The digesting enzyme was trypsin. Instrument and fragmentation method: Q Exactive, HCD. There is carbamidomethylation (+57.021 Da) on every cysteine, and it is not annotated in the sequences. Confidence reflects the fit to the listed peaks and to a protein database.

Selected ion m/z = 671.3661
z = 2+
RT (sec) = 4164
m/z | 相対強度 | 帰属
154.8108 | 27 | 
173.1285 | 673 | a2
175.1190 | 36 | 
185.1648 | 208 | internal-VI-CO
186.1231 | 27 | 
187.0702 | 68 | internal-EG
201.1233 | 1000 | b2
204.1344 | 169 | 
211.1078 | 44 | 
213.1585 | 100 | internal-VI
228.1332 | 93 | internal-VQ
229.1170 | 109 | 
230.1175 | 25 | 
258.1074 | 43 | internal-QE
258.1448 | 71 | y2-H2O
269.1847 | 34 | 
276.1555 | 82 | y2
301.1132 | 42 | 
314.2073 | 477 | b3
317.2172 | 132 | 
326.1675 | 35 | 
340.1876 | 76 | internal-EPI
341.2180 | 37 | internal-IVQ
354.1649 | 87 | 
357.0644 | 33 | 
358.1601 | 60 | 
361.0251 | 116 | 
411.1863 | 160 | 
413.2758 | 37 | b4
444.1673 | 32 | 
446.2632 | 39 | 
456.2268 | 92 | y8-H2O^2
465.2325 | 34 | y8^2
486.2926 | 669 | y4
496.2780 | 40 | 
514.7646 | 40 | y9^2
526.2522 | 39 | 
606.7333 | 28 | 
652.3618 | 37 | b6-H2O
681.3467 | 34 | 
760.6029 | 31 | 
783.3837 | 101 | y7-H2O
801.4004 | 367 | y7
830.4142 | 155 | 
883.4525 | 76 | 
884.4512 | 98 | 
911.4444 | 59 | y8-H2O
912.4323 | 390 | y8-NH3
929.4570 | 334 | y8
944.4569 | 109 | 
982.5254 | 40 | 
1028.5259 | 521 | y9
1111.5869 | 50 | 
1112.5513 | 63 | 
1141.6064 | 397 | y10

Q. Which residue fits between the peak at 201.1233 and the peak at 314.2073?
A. The spacing of 113.0840 matches leucine or isoleucine (L/I), whose residue mass is 113.0841.

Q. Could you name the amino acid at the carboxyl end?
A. Lysine, written K.

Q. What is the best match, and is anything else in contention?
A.
1. TVIVQEGEPIEK	99%

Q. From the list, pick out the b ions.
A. b2, b3 and b4.

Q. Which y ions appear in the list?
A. y2, y4, y7, y8, y9 and y10.

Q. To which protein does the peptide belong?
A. Small ribosomal subunit protein bS21 (rpsU, O67028), residues 3 to 14.